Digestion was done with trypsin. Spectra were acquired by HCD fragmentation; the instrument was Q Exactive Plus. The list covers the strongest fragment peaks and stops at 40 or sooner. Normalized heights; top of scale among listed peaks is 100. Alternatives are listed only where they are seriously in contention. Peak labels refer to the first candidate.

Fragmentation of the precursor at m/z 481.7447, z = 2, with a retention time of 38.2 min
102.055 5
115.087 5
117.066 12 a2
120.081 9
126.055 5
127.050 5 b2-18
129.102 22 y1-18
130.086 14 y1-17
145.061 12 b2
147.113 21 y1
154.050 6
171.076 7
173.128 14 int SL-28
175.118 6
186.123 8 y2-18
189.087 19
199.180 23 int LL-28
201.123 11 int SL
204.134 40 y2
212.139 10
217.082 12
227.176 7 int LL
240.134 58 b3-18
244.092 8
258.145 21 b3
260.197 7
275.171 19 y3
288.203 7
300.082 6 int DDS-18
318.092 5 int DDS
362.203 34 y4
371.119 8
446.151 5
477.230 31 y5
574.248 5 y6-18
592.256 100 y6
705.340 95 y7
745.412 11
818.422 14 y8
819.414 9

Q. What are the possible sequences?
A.
1. GSLLDDSAGK, probability 99%

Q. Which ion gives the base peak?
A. m/z 592.256 is y6: the last 6 residues (DDSAGK), charge 1+.

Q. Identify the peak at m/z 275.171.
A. That's y3 at m/z 275.171, in other words the last 3 residues (AGK), charge 1+.